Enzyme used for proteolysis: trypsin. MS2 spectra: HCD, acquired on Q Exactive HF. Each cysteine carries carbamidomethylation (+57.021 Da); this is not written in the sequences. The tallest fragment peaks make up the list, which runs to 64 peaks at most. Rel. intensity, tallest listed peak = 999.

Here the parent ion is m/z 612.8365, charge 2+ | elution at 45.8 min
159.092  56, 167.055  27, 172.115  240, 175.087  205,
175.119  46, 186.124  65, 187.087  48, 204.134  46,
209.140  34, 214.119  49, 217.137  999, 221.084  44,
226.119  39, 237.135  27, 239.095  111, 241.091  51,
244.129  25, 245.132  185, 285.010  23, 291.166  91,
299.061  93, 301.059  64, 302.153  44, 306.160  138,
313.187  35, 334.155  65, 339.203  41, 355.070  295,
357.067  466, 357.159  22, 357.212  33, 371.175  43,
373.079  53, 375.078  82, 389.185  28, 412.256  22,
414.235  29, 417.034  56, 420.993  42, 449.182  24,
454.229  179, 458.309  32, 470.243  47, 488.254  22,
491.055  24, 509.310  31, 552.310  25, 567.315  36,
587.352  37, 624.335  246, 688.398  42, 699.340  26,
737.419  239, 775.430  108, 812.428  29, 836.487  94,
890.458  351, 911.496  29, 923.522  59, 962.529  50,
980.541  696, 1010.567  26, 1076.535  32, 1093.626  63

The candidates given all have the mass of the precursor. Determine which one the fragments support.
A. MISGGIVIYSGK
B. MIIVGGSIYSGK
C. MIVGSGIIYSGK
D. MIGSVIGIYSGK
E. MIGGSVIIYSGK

The answer is MIGSVIGIYSGK, option D. A count of matched b and y ions gives 9 for A, 7 for B, 9 for C, 14 for D and 9 for E.

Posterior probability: 99%
Assignments: 186.12 y2-H2O, 204.13 y2, 217.14 a2, 226.12 GSV-H2O internal, 244.13 GSV internal, 245.13 b2, 291.17 y3, 302.15 b3, 357.21 IGSV internal, 371.18 b4-H2O, 389.19 b4, 454.23 y4, 470.24 b5-H2O, 488.25 b5, 567.32 y5, 624.34 y6, 737.42 y7, 836.49 y8, 923.52 y9, 962.53 y10-H2O, 980.54 y10, 1093.63 y11